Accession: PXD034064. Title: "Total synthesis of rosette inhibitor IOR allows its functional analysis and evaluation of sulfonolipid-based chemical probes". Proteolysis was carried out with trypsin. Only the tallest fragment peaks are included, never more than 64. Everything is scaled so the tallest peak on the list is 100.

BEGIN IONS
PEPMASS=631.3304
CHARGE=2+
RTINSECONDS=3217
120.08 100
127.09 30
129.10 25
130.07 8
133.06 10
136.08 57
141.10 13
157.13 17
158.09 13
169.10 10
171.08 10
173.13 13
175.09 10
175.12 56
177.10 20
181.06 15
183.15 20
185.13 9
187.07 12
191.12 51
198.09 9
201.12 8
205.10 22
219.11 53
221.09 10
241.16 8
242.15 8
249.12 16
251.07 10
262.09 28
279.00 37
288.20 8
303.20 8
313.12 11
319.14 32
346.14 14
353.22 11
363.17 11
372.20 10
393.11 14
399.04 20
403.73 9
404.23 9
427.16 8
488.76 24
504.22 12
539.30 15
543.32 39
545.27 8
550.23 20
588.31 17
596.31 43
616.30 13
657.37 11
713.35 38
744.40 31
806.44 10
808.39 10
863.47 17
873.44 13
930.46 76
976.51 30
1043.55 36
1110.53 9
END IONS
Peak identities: 175.12 (y1 +R), 288.20 (y2 +L), 543.32 (y5 +PSA), 657.37 (y6 +N), 744.40 (y7 +S), 873.44 (y8 +Q(+0.98)), 930.46 (y9 +G), 1043.55 (y10 +L), 219.11 (b2 +FA), 158.09 (y1-NH3), 191.12 (a2), 242.15 (internal ALG), 120.08 (imm F)
Peptide call: FALGQ(+0.98)SNPSALR 0.99
Mods: deamidation on Q5 | Chemical formula: C55H88N16O18 | Calculated mass: 1260.6463 Da | Error: -0.0 ppm | Matched intensity: 37% | Cleavages seen: 8 of 11 | From protein: Cell division cycle protein 48 (PTSG_01991, F2TZJ8) | Position in protein: 451-462 | Species: Salpingoeca rosetta | Order not shown by the fragments: F1-A2, P8-A10